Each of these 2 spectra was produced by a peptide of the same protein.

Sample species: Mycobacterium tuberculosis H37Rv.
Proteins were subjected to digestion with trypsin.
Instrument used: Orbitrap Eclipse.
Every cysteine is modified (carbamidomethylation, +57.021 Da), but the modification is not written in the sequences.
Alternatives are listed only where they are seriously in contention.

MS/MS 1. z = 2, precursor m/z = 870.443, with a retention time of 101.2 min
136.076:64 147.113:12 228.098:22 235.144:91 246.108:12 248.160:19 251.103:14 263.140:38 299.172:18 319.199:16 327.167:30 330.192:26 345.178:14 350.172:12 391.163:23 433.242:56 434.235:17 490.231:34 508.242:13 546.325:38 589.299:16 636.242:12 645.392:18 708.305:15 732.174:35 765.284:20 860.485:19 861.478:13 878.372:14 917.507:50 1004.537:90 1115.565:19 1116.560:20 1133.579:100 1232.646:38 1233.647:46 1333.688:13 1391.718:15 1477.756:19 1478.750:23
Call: VYSGTVESGSQVINATK
Reliability: very high, 99%
Alternative assignments: none in contention
Identified fragments:
147.113 y1
248.160 y2
319.199 y3
433.242 y4
546.325 y5
645.392 y6
860.485 y8
917.507 y9
1004.537 y10
1133.579 y11
1232.646 y12
1333.688 y13
1477.756 y15
263.140 b2
350.172 b3
508.242 b5
1115.565 y11-H2O
1116.560 y11-NH3
490.231 b5-H2O
589.299 b6-H2O
235.144 a2
228.098 internal-SGT-H2O
246.108 internal-SGT
251.103 internal-YS
299.172 internal-INA
345.178 internal-SGTV
136.076 Imm-Y
1233.647 y12 13C
1478.750 y15 13C

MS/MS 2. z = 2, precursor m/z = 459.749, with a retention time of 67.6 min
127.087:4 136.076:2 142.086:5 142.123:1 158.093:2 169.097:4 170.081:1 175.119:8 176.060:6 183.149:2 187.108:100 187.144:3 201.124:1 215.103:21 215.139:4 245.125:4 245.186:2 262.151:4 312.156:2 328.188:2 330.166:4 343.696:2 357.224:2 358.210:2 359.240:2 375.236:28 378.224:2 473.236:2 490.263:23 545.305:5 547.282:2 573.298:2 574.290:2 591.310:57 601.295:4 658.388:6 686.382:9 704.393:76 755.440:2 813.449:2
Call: DVLTDLSR
Reliability: very high, 99%
Alternative assignments: none in contention
Identified fragments:
175.119 y1
262.151 y2
375.236 y3
490.263 y4
591.310 y5
704.393 y6
215.103 b2
328.188 b3
158.093 y1-NH3
245.125 y2-NH3
357.224 y3-H2O
358.210 y3-NH3
473.236 y4-NH3
573.298 y5-H2O
574.290 y5-NH3
686.382 y6-H2O
343.696 y6-H2O(2+)
187.108 a2
187.144 internal-LT-CO
201.124 internal-LS
215.139 internal-LT
312.156 internal-LTD-H2O
330.166 internal-LTD
Probably co-isolated: YPLADALR/2 at m/z 459.76, with y3 359.240, y5 545.305, y6 658.388, y7 755.440

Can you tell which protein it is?
Elongation factor G (fusA, P9WNM7).

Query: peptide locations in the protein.
DVLTDLSR (5-12), VYSGTVESGSQVINATK (335-351).

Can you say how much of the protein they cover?
In residues: 25 of 701, or 4%.